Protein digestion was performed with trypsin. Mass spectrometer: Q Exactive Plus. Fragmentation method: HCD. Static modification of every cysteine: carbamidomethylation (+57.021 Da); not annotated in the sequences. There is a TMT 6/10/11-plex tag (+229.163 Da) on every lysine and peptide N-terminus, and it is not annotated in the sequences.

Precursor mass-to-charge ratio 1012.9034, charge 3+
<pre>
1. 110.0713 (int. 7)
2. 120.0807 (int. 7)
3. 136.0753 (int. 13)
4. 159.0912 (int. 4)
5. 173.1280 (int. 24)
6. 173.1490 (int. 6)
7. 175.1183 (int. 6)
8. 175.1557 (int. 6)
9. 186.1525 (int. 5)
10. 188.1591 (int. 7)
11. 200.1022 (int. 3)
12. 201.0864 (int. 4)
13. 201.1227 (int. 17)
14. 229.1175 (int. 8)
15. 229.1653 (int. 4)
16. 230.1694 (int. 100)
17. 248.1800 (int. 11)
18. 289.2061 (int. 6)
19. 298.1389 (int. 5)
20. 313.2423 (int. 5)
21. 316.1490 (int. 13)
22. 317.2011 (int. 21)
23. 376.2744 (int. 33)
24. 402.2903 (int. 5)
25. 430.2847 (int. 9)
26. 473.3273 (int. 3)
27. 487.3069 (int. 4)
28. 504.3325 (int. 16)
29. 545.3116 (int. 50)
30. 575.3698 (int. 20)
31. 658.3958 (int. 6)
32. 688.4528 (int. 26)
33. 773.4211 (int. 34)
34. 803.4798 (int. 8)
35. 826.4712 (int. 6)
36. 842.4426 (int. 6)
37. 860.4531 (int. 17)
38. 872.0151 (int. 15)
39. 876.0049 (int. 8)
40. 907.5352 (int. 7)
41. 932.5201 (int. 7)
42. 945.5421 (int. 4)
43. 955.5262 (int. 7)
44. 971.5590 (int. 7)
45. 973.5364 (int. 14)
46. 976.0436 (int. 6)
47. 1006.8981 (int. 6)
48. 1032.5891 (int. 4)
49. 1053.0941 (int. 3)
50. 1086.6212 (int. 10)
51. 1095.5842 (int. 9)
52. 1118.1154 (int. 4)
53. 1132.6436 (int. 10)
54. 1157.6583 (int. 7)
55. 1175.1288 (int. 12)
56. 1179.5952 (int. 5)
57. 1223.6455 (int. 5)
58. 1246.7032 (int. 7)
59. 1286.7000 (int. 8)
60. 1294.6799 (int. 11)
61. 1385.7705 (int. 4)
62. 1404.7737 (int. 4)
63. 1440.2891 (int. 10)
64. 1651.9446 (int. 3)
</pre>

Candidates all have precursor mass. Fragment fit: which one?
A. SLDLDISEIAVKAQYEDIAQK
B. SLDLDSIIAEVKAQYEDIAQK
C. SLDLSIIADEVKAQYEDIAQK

The answer is B.

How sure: confident, 99%
Annotated peaks:
mz,ion
376.2744,y1
504.3325,y2
575.3698,y3
688.4528,y4
803.4798,y5
932.5201,y6
1095.5842,y7
1223.6455,y8
1294.6799,y9
1651.9446,y10
826.4712,y10++
876.0049,y11++
976.0436,y13++
1032.5891,y14++
1132.6436,y16++
1246.7032,y18++
317.2011,b1
430.2847,b2
545.3116,b3
658.3958,b4
773.4211,b5
860.4531,b6
973.5364,b7
1086.6212,b8
1157.6583,b9
1286.7000,b10
1385.7705,b11
872.0151,b12++
907.5352,b13++
971.5590,b14++
1053.0941,b15++
1175.1288,b17++
487.3069,y2-NH3
842.4426,b6-H2O
955.5262,b7-H2O
289.2061,a1
402.2903,a2
945.5421,a7
1006.8981,parent-H2O+++
173.1280,internal-SI-CO
200.1022,internal-AQ
201.0864,internal-AE
201.1227,internal-SI
229.1175,internal-LD
298.1389,internal-LDS-H2O
316.1490,internal-LDS
136.0753,imm. Y
230.1694,whole tag